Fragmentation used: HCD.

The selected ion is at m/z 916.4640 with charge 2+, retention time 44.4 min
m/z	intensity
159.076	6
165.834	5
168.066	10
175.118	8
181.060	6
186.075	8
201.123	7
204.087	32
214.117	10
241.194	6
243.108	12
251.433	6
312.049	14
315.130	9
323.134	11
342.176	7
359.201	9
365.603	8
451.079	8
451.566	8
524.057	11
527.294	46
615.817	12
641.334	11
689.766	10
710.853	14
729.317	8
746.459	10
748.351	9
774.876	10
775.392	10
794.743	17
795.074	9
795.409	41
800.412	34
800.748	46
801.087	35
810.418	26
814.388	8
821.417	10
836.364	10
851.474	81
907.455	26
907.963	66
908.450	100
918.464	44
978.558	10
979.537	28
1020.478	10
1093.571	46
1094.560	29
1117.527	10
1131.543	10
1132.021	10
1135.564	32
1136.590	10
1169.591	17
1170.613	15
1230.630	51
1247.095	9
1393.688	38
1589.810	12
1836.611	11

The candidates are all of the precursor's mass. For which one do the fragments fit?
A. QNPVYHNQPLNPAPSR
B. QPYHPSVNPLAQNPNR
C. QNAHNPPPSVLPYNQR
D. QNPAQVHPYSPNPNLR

The answer is A. Tally of matched b and y ions: 13 for A, 2 for B, 5 for C and 5 for D.

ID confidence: very high, 99%
Assignments: y1 = 175.118, y3 = 359.201, y5 = 527.294, y6 = 641.334, y8 = 851.474, y9 = 979.537, y10 = 1093.571, y11 = 1230.630, y11^2 = 615.817, y12 = 1393.688, y14 = 1589.810, y14^2 = 795.409, b2 = 243.108, y3-17 = 342.176, b3-17 = 323.134, b7-17 = 836.364, parent-18^2 = 907.455